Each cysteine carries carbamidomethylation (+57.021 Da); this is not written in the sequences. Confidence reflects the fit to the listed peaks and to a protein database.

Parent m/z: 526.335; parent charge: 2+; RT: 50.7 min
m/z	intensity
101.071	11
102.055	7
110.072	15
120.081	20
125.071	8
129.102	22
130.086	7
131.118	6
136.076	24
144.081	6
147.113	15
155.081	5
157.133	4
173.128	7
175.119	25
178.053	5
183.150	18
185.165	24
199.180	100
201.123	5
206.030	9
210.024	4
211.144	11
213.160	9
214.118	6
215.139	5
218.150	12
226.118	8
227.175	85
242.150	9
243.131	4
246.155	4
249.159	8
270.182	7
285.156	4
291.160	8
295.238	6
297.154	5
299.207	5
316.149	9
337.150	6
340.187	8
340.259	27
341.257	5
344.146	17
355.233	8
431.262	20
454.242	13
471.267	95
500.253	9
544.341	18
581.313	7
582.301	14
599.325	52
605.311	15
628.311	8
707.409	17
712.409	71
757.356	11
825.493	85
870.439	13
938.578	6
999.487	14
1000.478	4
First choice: LLLLQPQAR
Reliability: very high
Competing matches: none found
Modifications: none; Matched intensity: 56%; Protein: Semaphorin 4B (Sema4b, F1LSV0); Position in protein: 555-563; Protein's organism: Rattus norvegicus; Precursor neutral mass: 1050.655 Da; Order not fixed by the main ion series: P6-Q7
Matched peaks:
m/z 101.071: imm Q
m/z 175.119: y1
m/z 199.180: a2
m/z 226.118: int(QP)
m/z 227.175: b2
m/z 242.150: int(LQ)
m/z 246.155: y2
m/z 297.154: int(PQA)
m/z 340.259: b3
m/z 355.233: int(LLQ)
m/z 454.242: y4-NH3
m/z 471.267: y4
m/z 582.301: y5-NH3
m/z 599.325: y5
m/z 712.409: y6
m/z 825.493: y7
m/z 938.578: y8

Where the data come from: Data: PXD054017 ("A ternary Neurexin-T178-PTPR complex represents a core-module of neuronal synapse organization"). Species in the dataset: Mus musculus and Rattus norvegicus. Proteins were proteolysed with trypsin.